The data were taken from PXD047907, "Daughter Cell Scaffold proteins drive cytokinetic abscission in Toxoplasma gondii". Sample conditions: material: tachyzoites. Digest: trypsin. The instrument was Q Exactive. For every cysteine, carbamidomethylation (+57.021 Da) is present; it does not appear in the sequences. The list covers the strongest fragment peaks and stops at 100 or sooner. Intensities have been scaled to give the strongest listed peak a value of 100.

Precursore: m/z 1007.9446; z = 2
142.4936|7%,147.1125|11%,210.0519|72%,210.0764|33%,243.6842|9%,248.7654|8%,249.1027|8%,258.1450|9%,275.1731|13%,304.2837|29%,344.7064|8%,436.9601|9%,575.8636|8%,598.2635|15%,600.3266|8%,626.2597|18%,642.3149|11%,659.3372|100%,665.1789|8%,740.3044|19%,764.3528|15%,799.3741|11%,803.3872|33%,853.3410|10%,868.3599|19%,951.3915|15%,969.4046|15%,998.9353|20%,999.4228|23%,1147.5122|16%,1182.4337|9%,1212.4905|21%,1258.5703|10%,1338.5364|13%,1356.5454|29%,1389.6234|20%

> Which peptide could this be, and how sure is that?
IMDEHNQTQDGSPGTEQK, probability 0.99

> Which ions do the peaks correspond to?
  147.1125 y1
  275.1731 y2
  659.3372 y6
  803.3872 y8
  1147.5122 y11
  1389.6234 y13
  951.3915 y17^2
  626.2597 b5
  740.3044 b6
  868.3599 b7
  969.4046 b8
  1212.4905 b10
  1356.5454 b12
  258.1450 y2-NH3
  642.3149 y6-NH3
  1338.5364 b12-H2O
  598.2635 a5
  998.9353 precursor-H2O^2
  999.4228 precursor-NH3^2

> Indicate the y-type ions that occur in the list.
y1, y2, y6, y8, y11, y13 and y17.

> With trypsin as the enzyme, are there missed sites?
There are none.